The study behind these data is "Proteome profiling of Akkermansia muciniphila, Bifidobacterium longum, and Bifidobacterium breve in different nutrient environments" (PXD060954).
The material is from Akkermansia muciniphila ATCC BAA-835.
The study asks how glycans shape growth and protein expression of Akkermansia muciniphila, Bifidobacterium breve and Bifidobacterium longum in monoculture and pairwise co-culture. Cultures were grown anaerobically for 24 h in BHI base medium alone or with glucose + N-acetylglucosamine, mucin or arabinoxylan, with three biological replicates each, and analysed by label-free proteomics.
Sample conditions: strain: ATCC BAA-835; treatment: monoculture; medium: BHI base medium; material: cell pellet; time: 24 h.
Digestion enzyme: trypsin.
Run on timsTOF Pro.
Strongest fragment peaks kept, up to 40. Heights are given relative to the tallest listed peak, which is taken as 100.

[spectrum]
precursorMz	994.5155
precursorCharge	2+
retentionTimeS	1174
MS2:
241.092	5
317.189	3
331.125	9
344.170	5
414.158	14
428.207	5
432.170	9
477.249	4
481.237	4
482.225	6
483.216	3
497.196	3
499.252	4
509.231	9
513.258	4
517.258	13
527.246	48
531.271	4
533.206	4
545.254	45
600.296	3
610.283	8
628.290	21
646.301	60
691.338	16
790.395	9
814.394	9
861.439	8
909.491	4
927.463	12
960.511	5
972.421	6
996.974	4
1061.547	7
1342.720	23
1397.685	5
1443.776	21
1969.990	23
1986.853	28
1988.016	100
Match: DGGTTITPALTVAVSQDVSR (99%)
Elemental formula: C83H142N24O32; Monoisotopic mass: 1987.0222 Da; Precursor mass error: -2.9 ppm; Intensity explained: 76%; Bond coverage: 10 of 19; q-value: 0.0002; Protein: Outer membrane autotransporter barrel domain protein (Amuc_0687, B2UPY9); Peptide ends: one end was not made by the enzyme; Order not fixed by the main ion series: D1-T4, P8-A9, S15-R20
Interpreted peaks:
* 691.338 = y6+
* 790.395 = y7+
* 861.439 = y8+
* 960.511 = y9+
* 1061.547 = y10+
* 531.271 = y10++
* 1342.720 = y13+
* 1443.776 = y14+
* 331.125 = b4+
* 432.170 = b5+
* 545.254 = b6+
* 646.301 = b7+
* 814.394 = b9+
* 927.463 = b10+
* 414.158 = b5-H2O+
* 527.246 = b6-H2O+
* 628.290 = b7-H2O+
* 517.258 = a6+
* 1988.016 = precursor+